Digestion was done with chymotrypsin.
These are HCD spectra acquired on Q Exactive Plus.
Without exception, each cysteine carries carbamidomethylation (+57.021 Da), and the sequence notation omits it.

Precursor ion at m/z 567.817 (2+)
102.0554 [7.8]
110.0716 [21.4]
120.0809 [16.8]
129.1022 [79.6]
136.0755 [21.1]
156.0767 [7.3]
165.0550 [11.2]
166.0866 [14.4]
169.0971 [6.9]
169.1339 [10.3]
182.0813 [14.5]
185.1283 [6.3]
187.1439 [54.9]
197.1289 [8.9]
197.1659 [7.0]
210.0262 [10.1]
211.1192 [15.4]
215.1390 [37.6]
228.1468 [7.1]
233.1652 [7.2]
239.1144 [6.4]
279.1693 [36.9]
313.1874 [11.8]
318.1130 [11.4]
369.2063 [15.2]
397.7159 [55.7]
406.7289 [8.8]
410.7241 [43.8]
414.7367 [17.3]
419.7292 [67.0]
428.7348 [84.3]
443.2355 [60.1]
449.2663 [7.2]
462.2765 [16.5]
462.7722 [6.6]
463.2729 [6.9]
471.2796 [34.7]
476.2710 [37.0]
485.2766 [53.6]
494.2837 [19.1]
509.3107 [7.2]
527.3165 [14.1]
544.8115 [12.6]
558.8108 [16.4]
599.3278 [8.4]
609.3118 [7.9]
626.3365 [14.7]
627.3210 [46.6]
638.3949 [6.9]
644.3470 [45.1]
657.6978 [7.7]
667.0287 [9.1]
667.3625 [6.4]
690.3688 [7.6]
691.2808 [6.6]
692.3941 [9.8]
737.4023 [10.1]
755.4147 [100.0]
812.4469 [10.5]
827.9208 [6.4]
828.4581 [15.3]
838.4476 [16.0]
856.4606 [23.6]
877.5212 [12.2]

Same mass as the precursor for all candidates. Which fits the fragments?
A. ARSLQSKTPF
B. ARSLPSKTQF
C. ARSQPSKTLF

The peptide is ARSQPSKTLF (C).

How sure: confident, 99%
What each peak is: 120.0809 = immonium F, 166.0866 = y1, 187.1439 = int. TL-CO, 197.1289 = int. TL-H2O, 211.1192 = b2-NH3, 215.1390 = int. TL, 228.1468 = b2, 279.1693 = y2, 313.1874 = int. PSK, 369.2063 = b7-H2O^2+, 419.7292 = b8-H2O^2+, 428.7348 = b8^2+, 443.2355 = b4, 476.2710 = b9-H2O^2+, 485.2766 = b9^2+, 527.3165 = int. PSKTL, 558.8108 = prec-H2O^2+, 599.3278 = a6, 609.3118 = b6-H2O, 627.3210 = b6, 692.3941 = y6, 737.4023 = b7-H2O, 755.4147 = b7, 838.4476 = b8-H2O, 856.4606 = b8